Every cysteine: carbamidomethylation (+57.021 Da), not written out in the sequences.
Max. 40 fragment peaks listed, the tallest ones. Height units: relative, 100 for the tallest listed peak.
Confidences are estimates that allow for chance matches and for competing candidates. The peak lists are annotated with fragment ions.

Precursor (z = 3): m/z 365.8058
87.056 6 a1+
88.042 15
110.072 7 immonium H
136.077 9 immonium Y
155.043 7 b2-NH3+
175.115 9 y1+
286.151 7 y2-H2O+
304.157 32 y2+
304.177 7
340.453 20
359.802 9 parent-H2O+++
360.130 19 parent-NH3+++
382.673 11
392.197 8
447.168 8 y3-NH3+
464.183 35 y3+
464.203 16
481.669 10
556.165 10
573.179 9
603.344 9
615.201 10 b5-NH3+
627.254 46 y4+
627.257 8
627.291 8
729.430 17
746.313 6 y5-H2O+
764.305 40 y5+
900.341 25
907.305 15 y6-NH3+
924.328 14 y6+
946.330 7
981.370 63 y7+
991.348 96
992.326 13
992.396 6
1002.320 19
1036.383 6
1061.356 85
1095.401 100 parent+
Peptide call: NGCHYCER
Probability correct: 0.99
Calculated mass: 1094.4022 Da
Precursor mass error: -6.0 ppm
Explained intensity: 52%
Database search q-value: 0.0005

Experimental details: The peptides come from proteins digested with trypsin.